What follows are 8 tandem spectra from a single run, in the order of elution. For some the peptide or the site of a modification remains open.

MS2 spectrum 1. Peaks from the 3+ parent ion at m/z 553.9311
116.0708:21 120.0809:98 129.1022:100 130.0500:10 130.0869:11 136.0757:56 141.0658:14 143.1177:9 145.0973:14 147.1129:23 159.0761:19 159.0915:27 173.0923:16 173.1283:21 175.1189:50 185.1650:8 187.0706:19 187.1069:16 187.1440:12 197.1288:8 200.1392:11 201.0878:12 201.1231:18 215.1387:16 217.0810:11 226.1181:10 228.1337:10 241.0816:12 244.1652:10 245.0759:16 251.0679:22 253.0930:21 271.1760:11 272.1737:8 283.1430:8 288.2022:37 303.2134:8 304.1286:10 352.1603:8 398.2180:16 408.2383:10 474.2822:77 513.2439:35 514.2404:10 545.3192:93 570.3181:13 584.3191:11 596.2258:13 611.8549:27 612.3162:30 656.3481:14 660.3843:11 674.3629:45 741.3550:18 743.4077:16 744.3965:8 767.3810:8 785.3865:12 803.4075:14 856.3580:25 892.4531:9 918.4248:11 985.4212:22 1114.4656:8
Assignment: no reliable match
Several fragments fit a peptide of similar m/z: FLHDVEDEEAWIR, charge 3, m/z 553.60; its peaks: 175.1189 (y1), 288.2022 (y2), 398.2180 (b3), 474.2822 (y3), 513.2439 (b4), 545.3192 (y4), 612.3162 (b5), 674.3629 (y5), 741.3550 (b6), 803.4075 (y6), 985.4212 (b8), 1114.4656 (b9)

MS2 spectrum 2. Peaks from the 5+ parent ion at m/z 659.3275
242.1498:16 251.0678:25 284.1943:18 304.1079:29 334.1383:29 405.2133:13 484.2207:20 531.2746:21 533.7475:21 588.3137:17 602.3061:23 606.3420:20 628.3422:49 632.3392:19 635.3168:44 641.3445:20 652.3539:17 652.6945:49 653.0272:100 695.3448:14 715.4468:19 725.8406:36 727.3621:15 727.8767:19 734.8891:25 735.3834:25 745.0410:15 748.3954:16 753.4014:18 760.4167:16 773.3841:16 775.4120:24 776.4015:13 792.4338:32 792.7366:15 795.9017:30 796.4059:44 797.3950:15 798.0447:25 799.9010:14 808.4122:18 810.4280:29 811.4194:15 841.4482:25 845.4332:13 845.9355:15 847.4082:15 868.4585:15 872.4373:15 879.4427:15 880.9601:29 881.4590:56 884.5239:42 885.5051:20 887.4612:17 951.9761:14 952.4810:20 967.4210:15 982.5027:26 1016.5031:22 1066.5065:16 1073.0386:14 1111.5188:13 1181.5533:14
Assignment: IRQNEINNPKFNFLNPGDPYHAYFQQK [about even, 45%]
Fragment matches: 1181.5533 (y9), 725.8406 (y12++), 484.2207 (y12+++), 641.3445 (b5), 868.4585 (b7), 982.5027 (b8), 734.8891 (b12++), 808.4122 (b13++), 531.2746 (b9-H2O++), 799.9010 (b13-NH3++)

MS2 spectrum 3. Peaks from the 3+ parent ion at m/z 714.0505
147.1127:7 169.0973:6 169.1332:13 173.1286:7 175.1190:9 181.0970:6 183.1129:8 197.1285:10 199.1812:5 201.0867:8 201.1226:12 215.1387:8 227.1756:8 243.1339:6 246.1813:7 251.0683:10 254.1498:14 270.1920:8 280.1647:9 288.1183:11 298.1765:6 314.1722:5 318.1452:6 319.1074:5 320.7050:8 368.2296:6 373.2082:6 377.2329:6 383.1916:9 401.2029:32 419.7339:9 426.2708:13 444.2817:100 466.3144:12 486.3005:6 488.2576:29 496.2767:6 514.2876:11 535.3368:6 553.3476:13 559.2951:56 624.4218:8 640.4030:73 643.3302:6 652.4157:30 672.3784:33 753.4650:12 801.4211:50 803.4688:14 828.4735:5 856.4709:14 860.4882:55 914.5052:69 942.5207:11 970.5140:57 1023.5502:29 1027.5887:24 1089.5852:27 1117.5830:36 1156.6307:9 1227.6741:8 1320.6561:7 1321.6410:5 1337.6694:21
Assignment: RIPVSVTCNFYGYPVPTVK [highly likely, 90%]
Fragment matches: 147.1127 (y1), 246.1813 (y2), 444.2817 (y4), 640.4030 (y6), 320.7050 (y6++), 803.4688 (y7), 860.4882 (y8), 1023.5502 (y9), 270.1920 (b2), 466.3144 (b4), 553.3476 (b5), 652.4157 (b6), 753.4650 (b7), 377.2329 (b7++), 856.4709 (b8), 970.5140 (b9), 1117.5830 (b10), 559.2951 (b10++), 1337.6694 (b12), 426.2708 (y4-H2O), 175.1190 (b3-H2O++), 535.3368 (b5-H2O), 368.2296 (b7-H2O++), 419.7339 (b8-H2O++), 624.4218 (a6), 828.4735 (a8), 942.5207 (a9), 1089.5852 (a10), 169.1332 (int PV-CO), 173.1286 (int VT-CO), 183.1129 (int VT-H2O), 197.1285 (int PV), 201.1226 (int VT), 280.1647 (int VPT-H2O), 298.1765 (int VPT), 318.1452 (int GYP), 319.1074 (int TCN)

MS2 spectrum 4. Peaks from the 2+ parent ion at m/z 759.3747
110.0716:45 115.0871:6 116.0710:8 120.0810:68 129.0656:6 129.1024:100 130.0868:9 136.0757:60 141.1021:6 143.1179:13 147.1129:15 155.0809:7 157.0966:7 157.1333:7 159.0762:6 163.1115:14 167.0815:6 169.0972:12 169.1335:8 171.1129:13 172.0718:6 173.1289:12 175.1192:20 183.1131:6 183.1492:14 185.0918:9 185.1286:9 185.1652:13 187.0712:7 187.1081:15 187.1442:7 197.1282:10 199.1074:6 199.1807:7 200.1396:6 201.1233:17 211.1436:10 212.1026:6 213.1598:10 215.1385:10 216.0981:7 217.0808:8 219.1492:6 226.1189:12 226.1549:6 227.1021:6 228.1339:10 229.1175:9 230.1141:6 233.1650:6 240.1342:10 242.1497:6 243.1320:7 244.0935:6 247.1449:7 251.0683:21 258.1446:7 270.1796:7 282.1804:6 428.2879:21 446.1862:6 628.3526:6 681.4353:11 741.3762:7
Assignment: unassigned

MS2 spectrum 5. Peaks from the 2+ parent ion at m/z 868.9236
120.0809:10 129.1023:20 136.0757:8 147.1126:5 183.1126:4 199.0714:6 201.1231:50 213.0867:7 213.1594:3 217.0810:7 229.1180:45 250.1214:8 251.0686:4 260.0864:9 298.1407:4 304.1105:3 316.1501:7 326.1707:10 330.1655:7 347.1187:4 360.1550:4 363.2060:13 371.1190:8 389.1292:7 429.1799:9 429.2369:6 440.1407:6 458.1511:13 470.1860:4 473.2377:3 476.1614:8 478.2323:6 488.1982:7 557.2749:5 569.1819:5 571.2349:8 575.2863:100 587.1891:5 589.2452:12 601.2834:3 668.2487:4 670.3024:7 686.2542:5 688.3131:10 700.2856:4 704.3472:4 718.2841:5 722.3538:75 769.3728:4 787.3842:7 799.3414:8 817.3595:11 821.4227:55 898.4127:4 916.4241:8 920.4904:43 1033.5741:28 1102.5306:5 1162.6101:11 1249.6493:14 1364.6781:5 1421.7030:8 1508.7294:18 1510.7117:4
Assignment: VESGDSELVVFPDLCK [highly likely, 90%]
Fragment matches: 147.1126 (y1), 250.1214 (y2), 363.2060 (y3), 478.2323 (y4), 575.2863 (y5), 722.3538 (y6), 821.4227 (y7), 920.4904 (y8), 1033.5741 (y9), 1162.6101 (y10), 1249.6493 (y11), 1364.6781 (y12), 1421.7030 (y13), 1508.7294 (y14), 229.1180 (b2), 316.1501 (b3), 488.1982 (b5), 817.3595 (b8), 916.4241 (b9), 129.1023 (y1-H2O), 557.2749 (y5-H2O), 704.3472 (y6-H2O), 298.1407 (b3-H2O), 470.1860 (b5-H2O), 799.3414 (b8-H2O), 898.4127 (b9-H2O), 201.1231 (a2), 199.0714 (int ES-H2O), 213.0867 (int PD), 213.1594 (int LV), 217.0810 (int ES), 260.0864 (int SGD), 326.1707 (int PDL), 330.1655 (int SEL), 347.1187 (int SGDS), 360.1550 (int FPD), 389.1292 (int ESGD), 429.1799 (int PDLC), 429.2369 (int SELV), 473.2377 (int FPDL), 120.0809 (immonium F)

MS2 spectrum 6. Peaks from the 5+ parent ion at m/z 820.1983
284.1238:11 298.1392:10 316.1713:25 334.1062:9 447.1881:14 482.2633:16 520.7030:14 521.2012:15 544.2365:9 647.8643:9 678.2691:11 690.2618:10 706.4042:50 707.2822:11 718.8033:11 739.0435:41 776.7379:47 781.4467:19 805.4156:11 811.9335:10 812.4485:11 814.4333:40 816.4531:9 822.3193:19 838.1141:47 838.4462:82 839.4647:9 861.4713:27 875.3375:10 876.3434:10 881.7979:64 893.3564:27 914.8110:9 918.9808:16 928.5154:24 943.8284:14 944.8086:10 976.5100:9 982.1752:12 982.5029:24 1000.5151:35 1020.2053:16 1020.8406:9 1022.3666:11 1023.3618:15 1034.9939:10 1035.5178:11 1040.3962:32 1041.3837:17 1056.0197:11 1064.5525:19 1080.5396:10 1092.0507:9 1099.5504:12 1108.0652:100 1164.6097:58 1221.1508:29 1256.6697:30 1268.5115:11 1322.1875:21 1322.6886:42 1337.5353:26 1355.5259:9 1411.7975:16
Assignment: SVGADNYDAM(+15.99)LDSVMALISQYDVGRDKTHFSIVTYAK [almost certain, 99%]
Molecular formula: C179H278N46O60S2
Precursor error: -0.2 ppm
Fragment matches: 482.2633 (y4), 781.4467 (y7), 928.5154 (y8), 647.8643 (y11++), 811.9335 (y14++), 861.4713 (y15++), 918.9808 (y16++), 1000.5151 (y17++), 1064.5525 (y18++), 1108.0652 (y19++), 739.0435 (y19+++), 1164.6097 (y20++), 776.7379 (y20+++), 1221.1508 (y21++), 814.4333 (y21+++), 1256.6697 (y22++), 838.1141 (y22+++), 1322.1875 (y23++), 881.7979 (y23+++), 914.8110 (y24+++), 943.8284 (y25+++), 982.1752 (y26+++), 544.2365 (b6), 822.3193 (b8), 893.3564 (b9), 1040.3962 (b10), 1268.5115 (b12), 1355.5259 (b13), 1056.0197 (y18-NH3++), 1099.5504 (y19-NH3++), 690.2618 (b7-NH3), 875.3375 (b9-H2O), 876.3434 (b9-NH3), 1023.3618 (b10-NH3), 1337.5353 (b13-H2O), 316.1713 (int MAL), 334.1062 (int DAM(+15.99)), 447.1881 (int DAM(+15.99)L), 838.4462 (y22+++ iso1), 982.5029 (y26+++ iso1), 1322.6886 (y23++ iso1)

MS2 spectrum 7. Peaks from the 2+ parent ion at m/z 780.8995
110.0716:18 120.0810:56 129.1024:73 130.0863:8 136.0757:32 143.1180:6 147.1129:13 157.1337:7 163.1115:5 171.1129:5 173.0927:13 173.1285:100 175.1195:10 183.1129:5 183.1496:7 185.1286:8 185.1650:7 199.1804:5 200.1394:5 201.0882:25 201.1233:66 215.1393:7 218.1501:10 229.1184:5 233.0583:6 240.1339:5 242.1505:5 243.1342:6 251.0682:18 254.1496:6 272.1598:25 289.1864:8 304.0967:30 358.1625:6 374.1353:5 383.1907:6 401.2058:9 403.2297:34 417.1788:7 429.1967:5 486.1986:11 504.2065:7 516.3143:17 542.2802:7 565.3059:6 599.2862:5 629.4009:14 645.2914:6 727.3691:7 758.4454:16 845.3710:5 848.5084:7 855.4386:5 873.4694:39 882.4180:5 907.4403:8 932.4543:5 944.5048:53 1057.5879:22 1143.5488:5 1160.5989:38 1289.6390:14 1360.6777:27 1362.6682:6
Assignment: SIAECLADELINAAK [highly likely, 90%]
Fragment matches: 147.1129 (y1), 218.1501 (y2), 289.1864 (y3), 403.2297 (y4), 516.3143 (y5), 629.4009 (y6), 758.4454 (y7), 873.4694 (y8), 944.5048 (y9), 1057.5879 (y10), 1160.5989 (y11), 1289.6390 (y12), 1360.6777 (y13), 201.1233 (b2), 272.1598 (b3), 401.2058 (b4), 129.1024 (y1-H2O), 130.0863 (y1-NH3), 200.1394 (y2-H2O), 183.1129 (b2-H2O), 254.1496 (b3-H2O), 383.1907 (b4-H2O), 486.1986 (b5-H2O), 599.2862 (b6-H2O), 173.1285 (a2), 157.1337 (int IA-CO), 173.0927 (int AE-CO), 185.1286 (int IA), 201.0882 (int AE), 215.1393 (int EL-CO), 233.0583 (int EC), 243.1342 (int EL), 304.0967 (int AEC), 358.1625 (int DEL), 417.1788 (int IAEC), 429.1967 (int LADE)

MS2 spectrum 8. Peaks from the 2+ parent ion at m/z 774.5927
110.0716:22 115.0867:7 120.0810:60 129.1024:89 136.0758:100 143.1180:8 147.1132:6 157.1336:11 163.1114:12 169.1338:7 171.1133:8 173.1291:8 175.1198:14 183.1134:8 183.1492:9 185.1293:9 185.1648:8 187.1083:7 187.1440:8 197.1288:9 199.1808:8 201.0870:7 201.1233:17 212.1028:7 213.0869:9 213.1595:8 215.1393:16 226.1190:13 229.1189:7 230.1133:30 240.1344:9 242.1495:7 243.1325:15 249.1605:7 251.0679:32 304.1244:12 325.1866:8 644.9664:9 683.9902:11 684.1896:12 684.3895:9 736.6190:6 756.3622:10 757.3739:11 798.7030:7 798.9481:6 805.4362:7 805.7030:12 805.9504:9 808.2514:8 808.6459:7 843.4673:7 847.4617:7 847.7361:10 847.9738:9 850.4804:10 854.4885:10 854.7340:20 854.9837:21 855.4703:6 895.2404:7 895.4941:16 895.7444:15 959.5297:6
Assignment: unassigned

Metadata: The sample analysed here came from Pocillopora acuta. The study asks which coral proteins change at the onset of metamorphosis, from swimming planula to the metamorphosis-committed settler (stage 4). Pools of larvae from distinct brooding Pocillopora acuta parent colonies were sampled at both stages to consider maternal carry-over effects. Sample conditions: material: whole larvae (pool of 10); time: planula larva. Proteins were proteolysed with trypsin. Note that the data were acquired on Q Exactive HF with HCD fragmentation.